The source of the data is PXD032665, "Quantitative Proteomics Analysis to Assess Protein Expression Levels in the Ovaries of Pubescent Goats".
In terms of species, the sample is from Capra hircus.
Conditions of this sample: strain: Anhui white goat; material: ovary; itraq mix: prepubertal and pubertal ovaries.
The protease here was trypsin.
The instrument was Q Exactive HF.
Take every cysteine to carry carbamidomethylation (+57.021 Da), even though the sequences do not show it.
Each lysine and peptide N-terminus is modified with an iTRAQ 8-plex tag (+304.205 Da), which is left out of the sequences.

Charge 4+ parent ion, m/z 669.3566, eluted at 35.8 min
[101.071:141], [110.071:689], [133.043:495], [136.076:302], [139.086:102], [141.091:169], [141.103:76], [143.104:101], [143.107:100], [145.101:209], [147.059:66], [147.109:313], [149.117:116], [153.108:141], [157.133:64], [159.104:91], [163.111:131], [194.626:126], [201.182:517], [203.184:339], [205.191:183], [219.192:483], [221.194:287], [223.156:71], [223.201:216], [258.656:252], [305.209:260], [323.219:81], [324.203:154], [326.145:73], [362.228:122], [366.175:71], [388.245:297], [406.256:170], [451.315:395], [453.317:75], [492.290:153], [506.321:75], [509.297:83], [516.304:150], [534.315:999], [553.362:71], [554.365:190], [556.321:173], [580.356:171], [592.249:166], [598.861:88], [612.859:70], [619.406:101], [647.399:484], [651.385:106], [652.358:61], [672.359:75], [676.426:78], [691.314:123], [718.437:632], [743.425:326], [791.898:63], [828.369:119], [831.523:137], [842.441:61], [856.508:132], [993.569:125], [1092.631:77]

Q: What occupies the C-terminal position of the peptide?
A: The residue is lysine (K).

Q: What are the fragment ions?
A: {"451.315": "y1+", "580.356": "y2+", "743.425": "y3+", "856.508": "y4+", "993.569": "y5+", "1092.631": "y6+", "842.441": "y11++", "406.256": "b1+", "534.315": "b2+", "647.399": "b3+", "718.437": "b4+", "831.523": "b5+", "791.898": "b11++", "516.304": "b2-H2O+", "506.321": "a2+", "619.406": "a3+", "326.145": "PNN internal", "366.175": "HEV internal", "592.249": "PNNHE internal", "691.314": "PNNHEV internal", "101.071": "Q immonium", "110.071": "H immonium", "133.043": "C(cam) immonium", "136.076": "Y immonium", "305.209": "whole tag"}

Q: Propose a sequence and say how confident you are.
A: TQIAICPNNHEVHIYEK
Assignment confidence: firm, 99%